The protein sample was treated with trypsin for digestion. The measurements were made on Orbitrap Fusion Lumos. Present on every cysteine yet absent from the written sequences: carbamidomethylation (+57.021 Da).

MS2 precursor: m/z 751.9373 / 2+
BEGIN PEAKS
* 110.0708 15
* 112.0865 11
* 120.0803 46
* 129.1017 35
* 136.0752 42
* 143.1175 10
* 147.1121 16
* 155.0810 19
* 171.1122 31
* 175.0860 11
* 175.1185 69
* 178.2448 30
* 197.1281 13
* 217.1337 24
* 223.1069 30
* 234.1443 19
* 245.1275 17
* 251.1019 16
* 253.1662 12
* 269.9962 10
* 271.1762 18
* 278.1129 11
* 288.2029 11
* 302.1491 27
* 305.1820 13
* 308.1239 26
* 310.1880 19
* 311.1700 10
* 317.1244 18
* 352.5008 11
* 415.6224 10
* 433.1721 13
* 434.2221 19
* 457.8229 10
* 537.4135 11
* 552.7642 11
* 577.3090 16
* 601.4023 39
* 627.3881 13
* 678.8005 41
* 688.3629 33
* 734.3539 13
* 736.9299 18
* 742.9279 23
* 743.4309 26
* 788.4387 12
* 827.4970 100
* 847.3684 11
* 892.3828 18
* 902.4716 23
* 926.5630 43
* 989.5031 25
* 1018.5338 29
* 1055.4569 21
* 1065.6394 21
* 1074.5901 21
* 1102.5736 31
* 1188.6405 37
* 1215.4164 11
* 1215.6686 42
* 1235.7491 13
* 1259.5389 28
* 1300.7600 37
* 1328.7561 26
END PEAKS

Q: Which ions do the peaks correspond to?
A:
112.0865	imm(R-NH3)
136.0752	imm(Y)
143.1175	internal-GI-CO
171.1122	internal-GI
175.1185	y1
197.1281	internal-VP
223.1069	a2
251.1019	b2
271.1762	y2-NH3
288.2029	y2
308.1239	b3
577.3090	b5
601.4023	y5
742.9279	p-H2O++
743.4309	p-NH3++
827.4970	y7
902.4716	b8
926.5630	y8
989.5031	b9
1065.6394	y9-NH3
1215.6686	b11
1235.7491	y11-NH3
1300.7600	a12
1328.7561	b12

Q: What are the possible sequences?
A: SYGIRVPESILLR (firm, 99%)
Probably co-isolated: FPGFYDDVEEASK (2+), giving y1 147.1121, y2 234.1443, b2 245.1275, b3 302.1491, y3 305.1820, y4 434.2221, y8 892.3828, y9 1055.4569, y11 1259.5389